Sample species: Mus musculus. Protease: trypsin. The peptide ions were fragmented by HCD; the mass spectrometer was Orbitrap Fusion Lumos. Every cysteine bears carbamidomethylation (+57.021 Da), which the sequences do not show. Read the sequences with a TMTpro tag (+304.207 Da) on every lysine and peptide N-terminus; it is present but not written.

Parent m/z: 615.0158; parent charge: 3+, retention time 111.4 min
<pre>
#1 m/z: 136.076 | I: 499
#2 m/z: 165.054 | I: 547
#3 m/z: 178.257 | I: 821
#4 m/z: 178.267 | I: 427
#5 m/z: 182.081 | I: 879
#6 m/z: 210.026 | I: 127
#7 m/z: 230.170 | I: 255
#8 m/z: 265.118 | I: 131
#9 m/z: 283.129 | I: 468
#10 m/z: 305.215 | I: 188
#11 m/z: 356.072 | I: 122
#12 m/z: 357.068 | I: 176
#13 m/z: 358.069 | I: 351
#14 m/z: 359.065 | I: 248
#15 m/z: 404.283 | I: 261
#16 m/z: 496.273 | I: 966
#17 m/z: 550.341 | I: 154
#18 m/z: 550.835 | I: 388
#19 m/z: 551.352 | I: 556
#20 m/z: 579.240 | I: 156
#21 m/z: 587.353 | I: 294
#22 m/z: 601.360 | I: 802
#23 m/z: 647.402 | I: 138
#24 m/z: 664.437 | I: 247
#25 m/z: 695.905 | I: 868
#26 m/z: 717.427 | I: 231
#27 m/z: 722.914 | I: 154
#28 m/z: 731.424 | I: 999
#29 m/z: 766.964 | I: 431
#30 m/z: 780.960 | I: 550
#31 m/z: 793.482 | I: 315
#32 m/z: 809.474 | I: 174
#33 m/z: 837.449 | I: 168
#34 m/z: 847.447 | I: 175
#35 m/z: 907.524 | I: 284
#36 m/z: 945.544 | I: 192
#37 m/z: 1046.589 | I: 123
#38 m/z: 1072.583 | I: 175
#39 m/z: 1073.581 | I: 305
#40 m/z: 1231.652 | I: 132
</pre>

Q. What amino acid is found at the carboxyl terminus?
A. Y, tyrosine.

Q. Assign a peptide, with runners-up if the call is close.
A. VFLENVIRDAVTY
ID confidence: 0.99

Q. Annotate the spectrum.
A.
* 731.424 = b(10)++
* 182.081 = y(1)
* 695.905 = b(9)++
* 551.352 = b(2)
* 780.960 = b(11)++
* 136.076 = Y immonium
* 283.129 = y(2)
* 793.482 = b(4)
* 907.524 = b(5)
* 404.283 = b(1)
* 664.437 = b(3)
* 305.215 = intact tag
* 837.449 = y(7)
* 722.914 = b(10)-NH3++
* 265.118 = y(2)-H2O

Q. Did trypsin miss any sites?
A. 1 left uncut: after R8.